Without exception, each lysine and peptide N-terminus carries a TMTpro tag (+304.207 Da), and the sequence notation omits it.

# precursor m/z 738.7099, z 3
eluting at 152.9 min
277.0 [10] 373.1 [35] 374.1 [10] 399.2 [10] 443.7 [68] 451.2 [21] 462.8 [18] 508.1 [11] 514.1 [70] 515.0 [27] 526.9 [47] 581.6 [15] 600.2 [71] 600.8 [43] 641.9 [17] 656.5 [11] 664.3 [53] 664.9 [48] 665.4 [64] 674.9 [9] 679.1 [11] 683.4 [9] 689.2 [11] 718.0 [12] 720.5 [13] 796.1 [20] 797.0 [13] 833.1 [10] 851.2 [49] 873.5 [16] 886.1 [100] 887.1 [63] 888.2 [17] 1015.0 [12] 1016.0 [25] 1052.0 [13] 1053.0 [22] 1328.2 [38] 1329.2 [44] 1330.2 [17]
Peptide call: TQDFQQFEPFQPIER
Confidence: 90%
Formula: C95[13C]7H149N23[15N]2O30
Monoisotopic mass: 2213.1078 Da
Bonds covered: 6 of 14
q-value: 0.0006
Peaks accounted for: 443.7 -> y(7)++, 508.1 -> y(8)++, 514.1 -> y(4)+, 515.0 -> y(4)+ 13C, 581.6 -> y(9)++, 600.2 -> b(7)++, 641.9 -> y(5)+, 664.9 -> b(8)++, 796.1 -> b(4)+, 797.0 -> b(4)+ 13C, 851.2 -> b(11)++, 886.1 -> y(7)+, 887.1 -> y(7)+ 13C, 1328.2 -> b(8)+

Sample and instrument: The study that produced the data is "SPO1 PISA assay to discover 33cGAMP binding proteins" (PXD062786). Source species: Bacillus phage SPO1. Conditions of this sample: material: phage-infected cell lysate; extract: soluble protein after heat treatment (PISA); multiplexed conditions: buffer control, 3′3′-cGAMP 200 µM, 3′3′-cGG 200 µM; heat gradient 48–58 °C. The protease used was trypsin. Fragmentation was carried out by CID, with Orbitrap Eclipse as the instrument. MS2 resolution: low (0.5 m/z tolerance).